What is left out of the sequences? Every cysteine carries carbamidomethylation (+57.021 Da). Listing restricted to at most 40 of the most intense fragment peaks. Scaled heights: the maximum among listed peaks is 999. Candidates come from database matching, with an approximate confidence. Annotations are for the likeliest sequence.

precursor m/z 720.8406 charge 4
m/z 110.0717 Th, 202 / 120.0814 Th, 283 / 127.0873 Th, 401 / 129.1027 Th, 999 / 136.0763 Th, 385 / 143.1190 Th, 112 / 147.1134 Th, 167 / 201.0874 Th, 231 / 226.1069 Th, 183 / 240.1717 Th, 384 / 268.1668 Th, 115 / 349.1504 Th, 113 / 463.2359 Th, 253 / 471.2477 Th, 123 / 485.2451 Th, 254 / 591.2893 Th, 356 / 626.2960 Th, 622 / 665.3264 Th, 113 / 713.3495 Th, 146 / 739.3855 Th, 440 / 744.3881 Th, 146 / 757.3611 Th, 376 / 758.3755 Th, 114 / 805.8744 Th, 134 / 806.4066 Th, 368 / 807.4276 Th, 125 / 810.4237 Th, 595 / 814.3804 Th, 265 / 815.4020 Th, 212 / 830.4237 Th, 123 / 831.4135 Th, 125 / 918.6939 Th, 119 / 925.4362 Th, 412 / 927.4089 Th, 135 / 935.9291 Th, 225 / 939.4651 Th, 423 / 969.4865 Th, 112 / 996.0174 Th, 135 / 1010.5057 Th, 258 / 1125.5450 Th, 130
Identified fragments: 129.10 [y1-H2O], 626.30 [y5], 810.42 [y7], 739.39 [y6], 939.47 [y8], 136.08 [immonium Y], 757.36 [b13 2+], 591.29 [b10 2+], 120.08 [immonium F], 814.38 [b14 2+], 1010.51 [y9], 485.25 [b8 2+], 463.24 [y4], 201.09 [internal AE], 935.93 [b16 2+], 147.11 [y1], 927.41 [b16-NH3 2+], 805.87 [b14-NH3 2+], 1125.55 [y10], 349.15 [internal YNA], 969.49 [b8]
Potential peptides:
#1 YRGSVKDYPDFNANQDAEALYNAMK: 0.99
Modifications: none | Formula: C126H186N34O42S | Calculated mass: 2879.3185 Da | Share of listed intensity explained: 65% | Bonds covered: 12 of 24 | Species: Pogona vitticeps | Neutral mass: 2879.333 Da | Order taken from the database: Y1-Y8, P9-D10, F11-A13, N22-M24

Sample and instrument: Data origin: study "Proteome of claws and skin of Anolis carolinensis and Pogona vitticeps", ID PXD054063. The study covers Anolis carolinensis and Pogona vitticeps. Conditions of this sample: material: back skin. Digestion protease: trypsin. The mass spectrometer used was Orbitrap Exploris 480, with HCD as the fragmentation method.